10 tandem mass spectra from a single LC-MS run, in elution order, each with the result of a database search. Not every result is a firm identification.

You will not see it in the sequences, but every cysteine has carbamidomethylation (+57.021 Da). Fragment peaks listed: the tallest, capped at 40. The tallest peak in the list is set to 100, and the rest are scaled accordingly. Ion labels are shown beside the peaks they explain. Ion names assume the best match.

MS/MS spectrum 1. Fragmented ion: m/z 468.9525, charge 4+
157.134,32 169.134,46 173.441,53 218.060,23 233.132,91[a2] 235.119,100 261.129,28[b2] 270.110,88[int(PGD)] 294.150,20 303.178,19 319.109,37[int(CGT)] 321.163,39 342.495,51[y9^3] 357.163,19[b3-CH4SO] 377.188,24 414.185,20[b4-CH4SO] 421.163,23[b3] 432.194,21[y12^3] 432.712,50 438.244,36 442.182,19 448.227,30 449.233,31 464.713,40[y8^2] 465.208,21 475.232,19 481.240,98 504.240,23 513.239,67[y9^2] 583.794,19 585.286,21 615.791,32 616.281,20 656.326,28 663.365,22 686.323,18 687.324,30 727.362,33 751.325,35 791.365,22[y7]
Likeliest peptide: M(+15.99)LCGTPGDPHAAHAM(+31.99)MK (confidence 0.20) or M(+15.99)LCGTPGDPHAAHAMM(+31.99)K (confidence 0.15)
Localization is not certain.
Observed mass: 1871.781 Da

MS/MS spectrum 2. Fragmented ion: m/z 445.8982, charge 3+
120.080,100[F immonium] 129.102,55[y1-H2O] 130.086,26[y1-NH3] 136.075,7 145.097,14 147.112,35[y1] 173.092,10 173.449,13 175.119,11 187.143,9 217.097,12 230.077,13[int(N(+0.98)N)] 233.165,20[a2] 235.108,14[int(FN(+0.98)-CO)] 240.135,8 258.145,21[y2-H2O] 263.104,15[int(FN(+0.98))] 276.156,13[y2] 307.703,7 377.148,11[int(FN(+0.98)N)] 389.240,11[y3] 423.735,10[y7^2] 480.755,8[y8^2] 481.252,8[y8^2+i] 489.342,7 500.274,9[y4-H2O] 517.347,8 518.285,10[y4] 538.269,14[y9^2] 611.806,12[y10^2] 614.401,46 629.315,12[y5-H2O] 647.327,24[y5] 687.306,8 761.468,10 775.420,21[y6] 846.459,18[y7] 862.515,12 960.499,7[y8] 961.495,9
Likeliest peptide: IFN(+0.98)NAKEELEK (confidence 0.70) or IFNN(+0.98)AKEELEK (confidence 0.25)
Localization is not certain.
Observed mass: 1334.673 Da

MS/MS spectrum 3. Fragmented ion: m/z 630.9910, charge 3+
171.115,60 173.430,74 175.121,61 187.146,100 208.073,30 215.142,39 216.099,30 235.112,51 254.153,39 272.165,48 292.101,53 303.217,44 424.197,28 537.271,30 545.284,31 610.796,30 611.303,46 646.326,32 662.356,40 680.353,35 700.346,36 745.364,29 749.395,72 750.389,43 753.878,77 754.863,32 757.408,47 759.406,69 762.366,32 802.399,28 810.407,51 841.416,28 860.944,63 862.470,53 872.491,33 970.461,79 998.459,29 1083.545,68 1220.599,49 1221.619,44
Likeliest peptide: no peptide assigned
Observed mass: 1889.951 Da

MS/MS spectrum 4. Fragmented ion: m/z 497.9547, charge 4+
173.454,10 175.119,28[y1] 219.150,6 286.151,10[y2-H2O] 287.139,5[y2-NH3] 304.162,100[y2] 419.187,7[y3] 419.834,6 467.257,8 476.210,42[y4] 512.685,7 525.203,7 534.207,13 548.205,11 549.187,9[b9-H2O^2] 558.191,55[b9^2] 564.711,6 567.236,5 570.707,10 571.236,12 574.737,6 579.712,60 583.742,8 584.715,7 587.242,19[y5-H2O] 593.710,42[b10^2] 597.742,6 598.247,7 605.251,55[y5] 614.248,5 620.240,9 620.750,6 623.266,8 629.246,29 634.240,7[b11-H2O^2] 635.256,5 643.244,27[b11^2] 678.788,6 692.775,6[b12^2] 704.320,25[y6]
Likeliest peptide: SSDCRDLENAVVEGDER with a calcium ion in place of two protons (+37.947 Da) (unlocalised) (confidence 0.90)
Observed mass: 1987.790 Da

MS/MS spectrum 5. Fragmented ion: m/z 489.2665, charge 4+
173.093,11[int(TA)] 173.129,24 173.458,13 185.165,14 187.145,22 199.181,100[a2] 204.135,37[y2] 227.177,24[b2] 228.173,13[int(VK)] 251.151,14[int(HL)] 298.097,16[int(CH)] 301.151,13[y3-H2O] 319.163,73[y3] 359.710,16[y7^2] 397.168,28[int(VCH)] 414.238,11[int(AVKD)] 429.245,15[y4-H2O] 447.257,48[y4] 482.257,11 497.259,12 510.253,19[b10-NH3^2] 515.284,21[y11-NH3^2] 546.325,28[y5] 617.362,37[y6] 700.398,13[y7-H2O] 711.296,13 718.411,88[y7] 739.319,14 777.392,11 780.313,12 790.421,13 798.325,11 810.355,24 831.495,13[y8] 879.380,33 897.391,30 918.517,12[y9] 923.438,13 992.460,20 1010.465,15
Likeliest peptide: IIVCHLGN(+0.98)GASITAVKDGK (confidence 0.80)
Observed mass: 1953.037 Da

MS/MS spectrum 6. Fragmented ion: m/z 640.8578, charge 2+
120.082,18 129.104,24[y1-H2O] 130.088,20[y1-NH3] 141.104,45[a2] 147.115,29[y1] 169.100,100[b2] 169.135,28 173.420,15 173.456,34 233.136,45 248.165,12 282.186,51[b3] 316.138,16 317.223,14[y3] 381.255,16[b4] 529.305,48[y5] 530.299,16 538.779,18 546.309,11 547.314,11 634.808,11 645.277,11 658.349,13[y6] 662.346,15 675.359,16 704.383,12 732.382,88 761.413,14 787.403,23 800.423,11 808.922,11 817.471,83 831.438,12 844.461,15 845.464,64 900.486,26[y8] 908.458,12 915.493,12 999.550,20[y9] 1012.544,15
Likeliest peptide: (+26.02)-AAIVIEEPDLGK (confidence 0.85)
Calculated monoisotopic mass: 1279.7024 Da | Bond coverage: 7 of 11 | Observed mass: 1279.701 Da

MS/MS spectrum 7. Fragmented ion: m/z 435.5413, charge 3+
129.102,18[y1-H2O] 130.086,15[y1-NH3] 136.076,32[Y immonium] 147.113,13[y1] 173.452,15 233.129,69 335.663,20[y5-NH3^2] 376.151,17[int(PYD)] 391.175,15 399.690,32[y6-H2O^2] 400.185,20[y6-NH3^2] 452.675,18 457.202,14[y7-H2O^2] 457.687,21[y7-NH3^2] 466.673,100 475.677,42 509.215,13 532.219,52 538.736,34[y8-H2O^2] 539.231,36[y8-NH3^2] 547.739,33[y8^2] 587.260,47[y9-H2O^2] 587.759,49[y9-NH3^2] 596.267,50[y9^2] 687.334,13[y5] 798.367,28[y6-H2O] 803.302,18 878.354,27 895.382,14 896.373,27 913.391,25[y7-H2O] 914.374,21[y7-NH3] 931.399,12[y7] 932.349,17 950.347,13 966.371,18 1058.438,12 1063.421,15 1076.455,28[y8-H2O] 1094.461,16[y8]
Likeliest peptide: IPYDEFLEIK with a calcium ion in place of two protons (+37.947 Da) (unlocalised) (confidence 0.90)
Observed mass: 1303.602 Da

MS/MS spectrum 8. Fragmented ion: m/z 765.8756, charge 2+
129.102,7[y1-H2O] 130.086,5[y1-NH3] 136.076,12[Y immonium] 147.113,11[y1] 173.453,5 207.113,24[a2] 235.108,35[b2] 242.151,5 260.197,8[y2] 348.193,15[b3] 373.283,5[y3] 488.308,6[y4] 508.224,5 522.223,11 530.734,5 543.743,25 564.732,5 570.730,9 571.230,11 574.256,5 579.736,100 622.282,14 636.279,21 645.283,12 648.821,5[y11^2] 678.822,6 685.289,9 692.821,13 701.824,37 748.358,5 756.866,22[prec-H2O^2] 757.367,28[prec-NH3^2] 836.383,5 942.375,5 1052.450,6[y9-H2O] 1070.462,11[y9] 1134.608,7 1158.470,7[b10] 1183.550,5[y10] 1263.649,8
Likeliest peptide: AYLISEEAQDLLK + a potassium ion in place of a proton (+37.956 Da) (site open) (confidence 0.90)
Observed mass: 1529.737 Da

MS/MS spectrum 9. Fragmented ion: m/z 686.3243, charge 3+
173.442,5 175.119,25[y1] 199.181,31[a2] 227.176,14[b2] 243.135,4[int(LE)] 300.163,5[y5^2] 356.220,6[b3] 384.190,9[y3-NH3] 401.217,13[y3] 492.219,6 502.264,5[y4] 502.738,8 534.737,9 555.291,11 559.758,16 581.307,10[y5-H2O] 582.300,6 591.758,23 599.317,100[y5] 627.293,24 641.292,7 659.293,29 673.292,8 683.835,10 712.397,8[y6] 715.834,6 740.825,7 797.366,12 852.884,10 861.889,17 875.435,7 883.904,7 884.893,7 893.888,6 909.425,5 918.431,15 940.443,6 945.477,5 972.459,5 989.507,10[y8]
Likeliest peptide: ILELM(+15.99)EAVDNYIPTPER and a calcium ion in place of two protons (+37.947 Da), position not fixed by the fragments (confidence 0.90)
Observed mass: 2055.951 Da

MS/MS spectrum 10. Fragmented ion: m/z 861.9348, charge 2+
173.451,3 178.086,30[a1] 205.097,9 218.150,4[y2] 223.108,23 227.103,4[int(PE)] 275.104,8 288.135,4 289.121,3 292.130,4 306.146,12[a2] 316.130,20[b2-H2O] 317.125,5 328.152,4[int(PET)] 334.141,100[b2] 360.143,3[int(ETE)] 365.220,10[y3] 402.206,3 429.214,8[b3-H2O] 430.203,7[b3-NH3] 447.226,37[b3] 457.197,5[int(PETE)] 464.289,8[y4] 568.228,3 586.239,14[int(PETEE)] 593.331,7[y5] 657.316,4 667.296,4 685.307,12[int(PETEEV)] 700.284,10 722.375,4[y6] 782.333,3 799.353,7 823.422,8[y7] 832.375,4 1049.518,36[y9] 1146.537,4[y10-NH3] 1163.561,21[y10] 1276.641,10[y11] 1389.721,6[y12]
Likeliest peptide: (+42.01)-YQLINPETEEVFAK (confidence 0.80)
Observed mass: 1721.855 Da

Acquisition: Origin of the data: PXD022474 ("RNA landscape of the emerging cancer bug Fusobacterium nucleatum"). Organism(s): Fusobacterium nucleatum subsp. nucleatum ATCC 23726. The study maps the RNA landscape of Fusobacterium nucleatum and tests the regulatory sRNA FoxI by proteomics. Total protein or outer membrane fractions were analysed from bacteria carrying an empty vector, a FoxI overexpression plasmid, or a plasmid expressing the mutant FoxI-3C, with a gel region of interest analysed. Sample conditions: strain: ATCC 23726. Proteins were proteolysed with trypsin. Data were collected with HCD fragmentation on Orbitrap Fusion.